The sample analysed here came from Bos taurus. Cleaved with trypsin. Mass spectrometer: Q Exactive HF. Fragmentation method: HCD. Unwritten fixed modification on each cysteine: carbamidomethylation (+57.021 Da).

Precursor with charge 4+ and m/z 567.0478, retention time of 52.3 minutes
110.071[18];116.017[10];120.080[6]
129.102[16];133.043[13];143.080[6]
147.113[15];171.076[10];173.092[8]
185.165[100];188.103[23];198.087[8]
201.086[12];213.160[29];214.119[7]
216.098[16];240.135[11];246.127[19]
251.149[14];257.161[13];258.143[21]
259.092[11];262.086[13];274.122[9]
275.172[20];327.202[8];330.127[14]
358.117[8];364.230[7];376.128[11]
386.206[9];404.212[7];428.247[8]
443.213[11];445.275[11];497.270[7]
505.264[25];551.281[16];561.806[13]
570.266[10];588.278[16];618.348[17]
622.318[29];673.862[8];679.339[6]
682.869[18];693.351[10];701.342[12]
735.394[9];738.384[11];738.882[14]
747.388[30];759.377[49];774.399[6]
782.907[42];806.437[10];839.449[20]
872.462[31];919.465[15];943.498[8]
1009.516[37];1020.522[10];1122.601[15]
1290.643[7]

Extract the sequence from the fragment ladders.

The precursor at m/z 567.0478, charge 4+, has a neutral mass of 2264.162 Da.

From the C-terminus, the y series, with water plus one proton (19.018) as its origin:
y1 147.113: +128.095 = K
y2 275.172: +128.059 = Q
y3 404.212: +129.040 = E
y4 551.281: +147.069 = F
y5 622.318: +71.037 = A
y6 759.377: +137.059 = H
y7 872.462: +113.085 = L/I
y8 1009.516: +137.054 = H
y9 1122.601: +113.085 = L/I
Difference between MH+ and the last y ion: 1142.57 = a stretch of undetermined residues

b series, N-terminal end first, starting from the mass of a proton (1.007):
b2 213.160: +212.153 = a gap, perhaps L/I + V
b3 327.202: +114.042 = N
b4 428.247: +101.045 = T
b5 588.278: +160.031 = C(+57.02)

b 588.278 plus y 1122.601 differs from the neutral mass plus two protons by 555.30 = a stretch of undetermined residues

Sequence with mass gaps: {212.153}NTC{555.30}LHLHAFEQK. Any L could be I.

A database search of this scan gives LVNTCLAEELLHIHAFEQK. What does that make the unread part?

212.153 Da is LV, whose residues add up to 212.152.
555.30 Da is LAEEL, whose residues add up to 555.290.
Calculated mass 2264.162 Da; observed 2264.162 Da.

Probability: 0.99
Fragment matches: {"110.071": "H immonium", "120.080": "F immonium", "129.102": "y1-H2O", "133.043": "C(cam) immonium", "147.113": "y1", "173.092": "AE-CO internal", "185.165": "a2", "188.103": "NT-CO internal", "198.087": "NT-H2O internal", "201.086": "AE internal", "213.160": "b2", "214.119": "VN internal", "216.098": "NT internal", "246.127": "CL-CO internal", "251.149": "LH internal", "257.161": "y2-H2O", "258.143": "y2-NH3", "259.092": "EE internal", "262.086": "TC internal", "274.122": "CL internal", "275.172": "y2", "327.202": "b3", "330.127": "AEE internal", "358.117": "NTC-H2O internal", "376.128": "NTC internal", "386.206": "y3-H2O", "404.212": "y3", "428.247": "b4", "443.213": "LAEE internal", "505.264": "y8++", "551.281": "y4", "561.806": "y9++", "570.266": "b5-H2O", "588.278": "b5", "618.348": "y10++", "622.318": "y5", "673.862": "y11-H2O++", "682.869": "y11++", "738.384": "y12-H2O++", "738.882": "y12-NH3++", "747.388": "y12++", "759.377": "y6", "774.399": "y13-NH3++", "782.907": "y13++", "839.449": "y14++", "872.462": "y7", "919.465": "y15++", "1009.516": "y8", "1122.601": "y9"}